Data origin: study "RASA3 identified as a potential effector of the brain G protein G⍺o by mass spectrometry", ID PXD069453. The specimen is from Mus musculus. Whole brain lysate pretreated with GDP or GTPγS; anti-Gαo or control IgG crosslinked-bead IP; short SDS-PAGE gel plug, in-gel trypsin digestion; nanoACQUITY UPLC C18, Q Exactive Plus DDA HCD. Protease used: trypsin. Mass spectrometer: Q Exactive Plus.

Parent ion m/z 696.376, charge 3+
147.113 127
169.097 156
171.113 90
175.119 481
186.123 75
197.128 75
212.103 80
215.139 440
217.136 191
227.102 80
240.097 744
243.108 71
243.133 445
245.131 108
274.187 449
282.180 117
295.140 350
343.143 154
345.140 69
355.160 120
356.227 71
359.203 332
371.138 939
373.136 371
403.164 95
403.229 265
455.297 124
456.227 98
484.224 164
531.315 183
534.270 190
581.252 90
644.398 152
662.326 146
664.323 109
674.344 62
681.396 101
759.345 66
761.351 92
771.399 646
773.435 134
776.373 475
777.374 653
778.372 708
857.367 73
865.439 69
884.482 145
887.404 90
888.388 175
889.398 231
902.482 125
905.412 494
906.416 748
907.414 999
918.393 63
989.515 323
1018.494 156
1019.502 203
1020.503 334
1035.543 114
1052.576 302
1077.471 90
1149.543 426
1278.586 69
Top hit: VAGKVPEPEQPALPSLDPSR
P(correct): 99%
Calculated mass: 2086.1059 Da
Peak identities: b2 171.113 | y1 175.119 | b4 356.227 | y3 359.203 | b5 455.297 | y6 674.344 | b7 681.396 | y7 771.399 | y8 884.482 | b10 1035.543 | y10 1052.576